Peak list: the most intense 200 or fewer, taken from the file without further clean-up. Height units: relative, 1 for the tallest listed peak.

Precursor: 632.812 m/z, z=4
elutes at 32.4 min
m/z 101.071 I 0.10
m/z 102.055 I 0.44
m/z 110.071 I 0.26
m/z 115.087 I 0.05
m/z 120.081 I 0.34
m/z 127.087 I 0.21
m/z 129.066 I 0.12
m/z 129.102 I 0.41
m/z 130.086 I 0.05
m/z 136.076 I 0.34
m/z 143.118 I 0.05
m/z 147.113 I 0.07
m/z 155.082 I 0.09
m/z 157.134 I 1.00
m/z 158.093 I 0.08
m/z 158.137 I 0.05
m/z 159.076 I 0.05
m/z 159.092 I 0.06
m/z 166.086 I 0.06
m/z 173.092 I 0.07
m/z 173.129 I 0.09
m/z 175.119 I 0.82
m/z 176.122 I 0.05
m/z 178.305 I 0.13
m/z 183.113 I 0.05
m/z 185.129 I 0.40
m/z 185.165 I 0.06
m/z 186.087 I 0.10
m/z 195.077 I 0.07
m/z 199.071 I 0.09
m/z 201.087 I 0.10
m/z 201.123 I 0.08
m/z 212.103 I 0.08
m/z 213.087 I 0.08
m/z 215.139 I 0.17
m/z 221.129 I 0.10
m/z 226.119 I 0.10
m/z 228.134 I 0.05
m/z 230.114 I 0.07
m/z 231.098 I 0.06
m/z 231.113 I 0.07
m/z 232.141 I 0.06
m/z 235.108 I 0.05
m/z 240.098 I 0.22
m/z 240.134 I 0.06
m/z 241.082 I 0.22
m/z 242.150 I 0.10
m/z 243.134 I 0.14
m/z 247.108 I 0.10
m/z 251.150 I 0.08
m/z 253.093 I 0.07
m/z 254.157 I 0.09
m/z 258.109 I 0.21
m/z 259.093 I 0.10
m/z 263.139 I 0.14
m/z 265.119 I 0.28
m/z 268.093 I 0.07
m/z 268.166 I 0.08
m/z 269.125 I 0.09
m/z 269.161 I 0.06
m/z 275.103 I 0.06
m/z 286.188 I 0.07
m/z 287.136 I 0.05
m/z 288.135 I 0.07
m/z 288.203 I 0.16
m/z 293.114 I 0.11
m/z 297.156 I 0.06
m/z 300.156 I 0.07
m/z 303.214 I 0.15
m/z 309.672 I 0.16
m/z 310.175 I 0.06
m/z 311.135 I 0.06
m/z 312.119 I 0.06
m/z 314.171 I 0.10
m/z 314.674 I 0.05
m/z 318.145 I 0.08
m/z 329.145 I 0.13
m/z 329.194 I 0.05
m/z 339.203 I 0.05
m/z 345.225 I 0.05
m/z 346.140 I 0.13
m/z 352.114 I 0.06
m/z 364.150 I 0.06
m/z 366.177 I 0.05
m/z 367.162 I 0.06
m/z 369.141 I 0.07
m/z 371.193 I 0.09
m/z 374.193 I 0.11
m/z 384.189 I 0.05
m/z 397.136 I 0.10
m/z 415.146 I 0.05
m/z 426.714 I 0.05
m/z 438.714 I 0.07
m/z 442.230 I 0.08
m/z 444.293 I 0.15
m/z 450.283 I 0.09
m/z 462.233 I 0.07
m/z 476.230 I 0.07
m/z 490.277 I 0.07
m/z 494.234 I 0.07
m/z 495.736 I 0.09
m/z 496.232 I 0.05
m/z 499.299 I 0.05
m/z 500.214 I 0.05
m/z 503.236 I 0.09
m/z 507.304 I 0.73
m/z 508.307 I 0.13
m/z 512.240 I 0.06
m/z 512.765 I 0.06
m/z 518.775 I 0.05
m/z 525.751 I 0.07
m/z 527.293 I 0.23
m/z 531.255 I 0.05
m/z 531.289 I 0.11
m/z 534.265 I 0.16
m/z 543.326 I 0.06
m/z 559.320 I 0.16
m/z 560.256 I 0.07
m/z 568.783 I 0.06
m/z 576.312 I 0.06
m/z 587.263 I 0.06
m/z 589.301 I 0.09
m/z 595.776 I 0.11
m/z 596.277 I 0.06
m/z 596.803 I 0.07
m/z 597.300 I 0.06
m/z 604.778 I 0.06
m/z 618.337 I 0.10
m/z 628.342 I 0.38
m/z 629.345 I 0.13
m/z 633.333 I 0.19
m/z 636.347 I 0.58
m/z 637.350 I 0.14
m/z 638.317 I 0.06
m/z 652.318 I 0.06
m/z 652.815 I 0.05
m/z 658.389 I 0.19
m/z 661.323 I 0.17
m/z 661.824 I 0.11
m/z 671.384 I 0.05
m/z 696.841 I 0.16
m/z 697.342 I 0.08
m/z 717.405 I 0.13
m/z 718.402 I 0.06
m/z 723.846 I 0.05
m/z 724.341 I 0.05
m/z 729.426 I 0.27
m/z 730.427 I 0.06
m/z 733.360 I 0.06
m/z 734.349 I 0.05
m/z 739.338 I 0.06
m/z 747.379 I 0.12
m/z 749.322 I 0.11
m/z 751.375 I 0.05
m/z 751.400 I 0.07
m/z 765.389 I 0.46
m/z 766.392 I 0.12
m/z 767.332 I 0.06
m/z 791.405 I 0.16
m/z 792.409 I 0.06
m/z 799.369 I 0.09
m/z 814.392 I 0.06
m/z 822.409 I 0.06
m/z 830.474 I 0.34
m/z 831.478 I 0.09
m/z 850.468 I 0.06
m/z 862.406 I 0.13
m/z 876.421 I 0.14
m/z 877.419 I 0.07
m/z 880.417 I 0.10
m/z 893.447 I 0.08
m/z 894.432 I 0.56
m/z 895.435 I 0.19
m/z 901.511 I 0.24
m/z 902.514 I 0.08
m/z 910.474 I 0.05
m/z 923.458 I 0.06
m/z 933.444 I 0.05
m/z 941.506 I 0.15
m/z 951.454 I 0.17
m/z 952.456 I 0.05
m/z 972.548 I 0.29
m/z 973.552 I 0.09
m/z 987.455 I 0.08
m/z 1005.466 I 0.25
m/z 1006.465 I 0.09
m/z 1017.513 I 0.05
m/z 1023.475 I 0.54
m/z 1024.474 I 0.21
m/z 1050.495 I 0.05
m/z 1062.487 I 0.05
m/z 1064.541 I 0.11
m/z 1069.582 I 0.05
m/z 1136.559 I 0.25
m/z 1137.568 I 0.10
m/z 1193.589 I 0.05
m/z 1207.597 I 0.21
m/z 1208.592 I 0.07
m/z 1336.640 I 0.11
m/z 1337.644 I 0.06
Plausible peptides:
  ALEQEKDHLQEALEEEEGFKR [99%]
Modifications: none; Calculated mass: 2527.2191 Da; Bonds covered: 17 of 20; Protein: Myosin motor domain-containing protein (O3P69_018921, A0AAW0SHC1); Protein positions: 1000-1020; Protein's organism: Scylla paramamosain; Neutral mass: 2527.219 Da
Peak annotations:
101.07	immonium Q
102.06	immonium E
110.07	immonium H
120.08	immonium F
157.13	a2
158.09	y1-NH3
158.14	a2 iso1
173.09	internal EA-CO
175.12	y1
176.12	y1 iso1
185.13	b2
201.09	internal EA
215.14	internal LE-CO
230.11	internal EQ-CO
231.10	internal EE-CO
240.10	internal EQ-H2O
241.08	internal EE-H2O
242.15	internal LQ
243.13	internal LE
251.15	internal HL
253.09	internal DH
254.16	y4²⁺
258.11	internal EQ
259.09	internal EE
286.19	y2-NH3
303.21	y2
309.67	y5-H2O²⁺
310.18	y5-H2O²⁺ iso1
311.14	internal QEA-H2O
314.17	b3
329.15	internal QEA
366.18	internal DHL
371.19	internal LEQ
374.19	y6-H2O²⁺
438.71	y7-H2O²⁺
442.23	b4
450.28	y3
462.23	internal EGFK
476.23	b8²⁺
490.28	y4-NH3
494.23	internal DHLQ
503.24	y8-H2O²⁺
507.30	y4
508.31	y4 iso1
512.24	y8²⁺
568.78	y9²⁺
596.80	b10²⁺
597.30	b10²⁺ iso1
618.34	y5-H2O
636.35	y5
637.35	y5 iso1
652.32	b11-H2O²⁺
652.82	b11-H2O²⁺ iso1
661.32	b11²⁺
661.82	b11²⁺ iso1
696.84	b12²⁺
697.34	b12²⁺ iso1
723.85	y12-H2O²⁺
747.38	y6-H2O
765.39	y6
766.39	y6 iso1
814.39	b7
876.42	y7-H2O
877.42	y7-H2O iso1
894.43	y7
895.44	y7 iso1
923.46	a8
933.44	b8-H2O
951.45	b8
952.46	b8 iso1
1005.47	y8-H2O
1006.47	y8-H2O iso1
1023.48	y8
1024.47	y8 iso1
1064.54	b9
1136.56	y9
1137.57	y9 iso1
1207.60	y10
1208.59	y10 iso1
1336.64	y11
1337.64	y11 iso1

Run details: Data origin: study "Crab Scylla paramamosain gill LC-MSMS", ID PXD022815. Source organism: Scylla paramamosain. Proteolytic enzyme: trypsin. The spectra come from Orbitrap Fusion Lumos, and fragmentation was by HCD.